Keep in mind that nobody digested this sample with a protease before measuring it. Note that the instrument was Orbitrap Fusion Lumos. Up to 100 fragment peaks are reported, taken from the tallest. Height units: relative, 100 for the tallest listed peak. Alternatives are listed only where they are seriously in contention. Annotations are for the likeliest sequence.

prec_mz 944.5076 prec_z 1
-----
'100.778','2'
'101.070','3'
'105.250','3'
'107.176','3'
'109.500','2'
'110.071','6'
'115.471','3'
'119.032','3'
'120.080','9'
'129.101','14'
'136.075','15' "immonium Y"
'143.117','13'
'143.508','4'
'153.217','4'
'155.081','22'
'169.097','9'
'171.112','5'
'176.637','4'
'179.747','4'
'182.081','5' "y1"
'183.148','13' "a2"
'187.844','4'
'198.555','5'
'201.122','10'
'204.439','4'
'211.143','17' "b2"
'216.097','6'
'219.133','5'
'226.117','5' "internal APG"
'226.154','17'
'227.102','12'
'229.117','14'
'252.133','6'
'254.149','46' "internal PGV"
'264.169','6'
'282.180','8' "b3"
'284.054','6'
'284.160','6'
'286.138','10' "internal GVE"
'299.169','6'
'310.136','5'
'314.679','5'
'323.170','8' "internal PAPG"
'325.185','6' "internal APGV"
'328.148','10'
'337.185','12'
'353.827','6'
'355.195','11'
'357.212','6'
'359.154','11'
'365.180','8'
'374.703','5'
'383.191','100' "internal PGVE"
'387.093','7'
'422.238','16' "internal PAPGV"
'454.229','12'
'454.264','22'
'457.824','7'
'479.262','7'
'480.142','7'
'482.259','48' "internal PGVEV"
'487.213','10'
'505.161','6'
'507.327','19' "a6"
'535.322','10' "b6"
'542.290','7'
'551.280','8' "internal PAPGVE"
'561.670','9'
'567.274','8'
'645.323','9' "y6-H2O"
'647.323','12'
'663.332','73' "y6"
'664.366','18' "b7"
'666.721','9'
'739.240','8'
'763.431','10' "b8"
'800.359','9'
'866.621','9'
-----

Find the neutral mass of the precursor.
By the relation M = (m/z − 1.00728) × 1, M is 943.500 Da.

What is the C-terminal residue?
That is tyrosine (Y).

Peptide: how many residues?
Residue count: 9.

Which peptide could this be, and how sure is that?
LPAPGVEVY
Est. probability: 0.99

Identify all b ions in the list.
b2, b3, b6, b7 and b8.

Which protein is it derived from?
Phosphatidylcholine-sterol acyltransferase (LCAT, P04180, Homo sapiens), residues 328 to 336.